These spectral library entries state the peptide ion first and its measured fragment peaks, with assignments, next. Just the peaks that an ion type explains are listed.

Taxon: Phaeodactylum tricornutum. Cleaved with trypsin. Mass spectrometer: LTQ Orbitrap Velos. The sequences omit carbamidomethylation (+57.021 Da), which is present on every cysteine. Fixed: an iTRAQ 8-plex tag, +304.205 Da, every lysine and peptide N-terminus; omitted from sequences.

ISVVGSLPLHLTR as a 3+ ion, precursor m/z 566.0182
110.071 → 82 "H immonium"
157.097 → 21 "int(VG)"
159.113 → 16 "int(SV-CO)"
175.119 → 63 "y1+"
183.149 → 75 "int(LP-CO)"
187.107 → 16 "int(SV)"
211.144 → 39 "int(LP)"
226.119 → 52 "int(VGS-H2O)"
244.128 → 29 "int(VGS)"
251.150 → 39 "int(LH)"
263.658 → 148 "y4++"
276.166 → 49 "y2+"
320.201 → 33 "y5++"
348.202 → 42 "int(PLH)"
359.722 → 24 "y6-H2O++"
368.726 → 268 "y6++"
389.251 → 100 "y3+"
390.301 → 18 "a1+"
418.294 → 229 "b1+"
425.269 → 22 "y7++"
461.286 → 30 "int(LPLH)"
477.334 → 14 "a2+"
487.315 → 190 "b2-H2O+"
505.325 → 298 "b2+"
509.281 → 34 "y4-NH3+"
526.309 → 223 "y4+"
546.828 → 19 "y10++"
576.398 → 67 "a3+"
586.383 → 160 "b3-H2O+"
604.393 → 487 "b3+"
639.393 → 127 "y5+"
703.462 → 113 "b4+"
718.434 → 24 "y6-H2O+"
719.420 → 54 "y6-NH3+"
736.445 → 999 "y6+"
760.484 → 164 "b5+"
819.525 → 53 "a6+"
829.504 → 244 "b6-H2O+"
847.515 → 206 "b6+"
932.607 → 15 "a7+"
936.560 → 65 "y8+"
942.591 → 34 "b7-H2O+"
960.600 → 40 "b7+"
976.553 → 15 "y9-NH3+"
993.583 → 335 "y9+"
1092.652 → 90 "y10+"
Confidence: very high

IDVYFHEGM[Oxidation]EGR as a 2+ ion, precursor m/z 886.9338
110.071 → 531 "H immonium"
112.087 → 106 "R-NH3 immonium"
136.075 → 317 "Y immonium"
158.091 → 107 "y1-NH3+"
175.119 → 422 "y1+"
232.140 → 470 "y2+"
324.127 → 63 "int(HEG)"
361.184 → 139 "y3+"
390.297 → 156 "a1+"
418.293 → 627 "b1+"
501.240 → 438 "y5-CH4SO+"
533.320 → 999 "b2+"
630.283 → 167 "y6-CH4SO+"
632.382 → 156 "b3+"
795.459 → 224 "b4+"
831.355 → 69 "y7+"
854.929 → 164 "precursor-CH4SO++"
914.413 → 196 "y8-CH4SO+"
942.514 → 107 "b5+"
1077.471 → 276 "y9-CH4SO+"
1176.538 → 574 "y10-CH4SO+"
1291.571 → 532 "y11-CH4SO+"
Confidence: very high

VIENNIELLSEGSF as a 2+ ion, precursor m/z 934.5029
102.055 → 123 "E immonium"
166.086 → 294 "y1+"
183.112 → 77 "int(LS-H2O)"
189.087 → 80 "int(SE-CO)"
201.124 → 52 "int(LS)"
215.139 → 101 "int(IE-CO)"
217.082 → 178 "int(SE)"
228.134 → 54 "int(NI)"
229.093 → 65 "int(NN)"
235.106 → 66 "y2-H2O+"
243.134 → 169 "int(IE)"
253.119 → 121 "y2+"
256.092 → 54 "int(SEG-H2O)"
274.103 → 125 "int(SEG)"
292.129 → 167 "y3-H2O+"
305.210 → 155 "whole tag"
376.282 → 85 "a1+"
404.278 → 728 "b1+"
517.362 → 350 "b2+"
646.407 → 227 "b3+"
760.445 → 297 "b4+"
846.493 → 112 "a5+"
857.460 → 73 "b5-NH3+"
874.490 → 999 "b5+"
959.579 → 102 "a6+"
987.575 → 316 "b6+"
1088.622 → 58 "a7+"
1099.591 → 71 "b7-NH3+"
1116.615 → 686 "b7+"
1229.708 → 105 "b8+"
Confidence: very high

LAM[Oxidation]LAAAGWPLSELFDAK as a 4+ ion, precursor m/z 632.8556
102.055 → 91 "E immonium"
159.091 → 707 "W immonium"
183.149 → 141 "int(PL-CO)"
211.145 → 200 "int(PL)"
263.104 → 90 "int(FD)"
280.165 → 162 "int(PLS-H2O)"
298.176 → 85 "int(PLS)"
305.209 → 122 "whole tag"
392.724 → 105 "y4++"
418.295 → 128 "b1+"
427.214 → 154 "int(PLSE)"
451.317 → 999 "y1+"
489.332 → 319 "b2+"
522.354 → 767 "y2+"
636.367 → 836 "b3+"
637.381 → 911 "y3+"
662.377 → 467 "y9++"
749.451 → 355 "b4+"
755.413 → 280 "y10++"
784.448 → 741 "y4+"
820.495 → 144 "b5+"
891.519 → 200 "b6+"
1019.583 → 686 "b8+"
1113.608 → 186 "y7+"
1205.665 → 490 "b9+"
1323.743 → 306 "y9+"
Confidence: very high

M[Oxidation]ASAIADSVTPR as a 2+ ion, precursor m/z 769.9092
112.087 → 94 "R-NH3 immonium"
175.119 → 358 "y1+"
255.145 → 477 "y2-NH3+"
272.172 → 323 "y2+"
356.193 → 198 "y3-NH3+"
373.217 → 95 "y3+"
452.246 → 207 "b1+"
459.283 → 73 "b2-CH4SO+"
546.316 → 75 "b3-CH4SO+"
559.319 → 999 "y5+"
617.354 → 134 "b4-CH4SO+"
674.346 → 92 "y6+"
681.350 → 88 "b4+"
730.439 → 106 "b5-CH4SO+"
737.913 → 329 "precursor-CH4SO++"
745.383 → 249 "y7+"
794.435 → 58 "b5+"
858.469 → 171 "y8+"
916.501 → 119 "b7-CH4SO+"
929.502 → 189 "y9+"
1016.539 → 278 "y10+"
1067.529 → 60 "b8+"
1087.575 → 425 "y11+"
Confidence: very high